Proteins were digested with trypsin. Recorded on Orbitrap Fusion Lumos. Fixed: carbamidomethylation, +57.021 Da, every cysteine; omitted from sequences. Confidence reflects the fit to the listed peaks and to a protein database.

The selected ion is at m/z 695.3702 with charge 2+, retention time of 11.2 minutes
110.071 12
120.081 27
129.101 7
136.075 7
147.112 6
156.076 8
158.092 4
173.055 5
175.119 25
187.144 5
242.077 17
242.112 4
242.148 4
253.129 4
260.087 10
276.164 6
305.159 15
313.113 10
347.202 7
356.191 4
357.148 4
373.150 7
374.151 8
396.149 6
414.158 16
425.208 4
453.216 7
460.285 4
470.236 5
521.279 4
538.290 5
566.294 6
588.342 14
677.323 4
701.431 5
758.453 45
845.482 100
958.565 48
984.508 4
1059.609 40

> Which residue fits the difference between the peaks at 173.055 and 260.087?
The separation is 87.032, consistent with serine (S) at residue mass 87.032.

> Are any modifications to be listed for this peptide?
No, there is none to report.

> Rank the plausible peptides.
DGSATLSGIQLATR [0.99]

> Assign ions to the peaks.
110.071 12 ?
120.081 27 ?
129.101 7 ?
136.075 7 ?
147.112 6 ?
156.076 8 ?
158.092 4 y1-NH3
173.055 5 b2
175.119 25 y1
187.144 5 ?
242.077 17 b3-H2O
242.112 4 ?
242.148 4 int. IQ
253.129 4 ?
260.087 10 b3
276.164 6 y2
305.159 15 ?
313.113 10 b4-H2O
347.202 7 y3
356.191 4 ?
357.148 4 ?
373.150 7 ?
374.151 8 ?
396.149 6 ?
414.158 16 b5-H2O
425.208 4 ?
453.216 7 ?
460.285 4 y4
470.236 5 ?
521.279 4 ?
538.290 5 ?
566.294 6 ?
588.342 14 y5
677.323 4 ?
701.431 5 y6
758.453 45 y7
845.482 100 y8
958.565 48 y9
984.508 4 ?
1059.609 40 y10

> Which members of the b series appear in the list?
b2 and b3.

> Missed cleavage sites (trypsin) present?
Zero.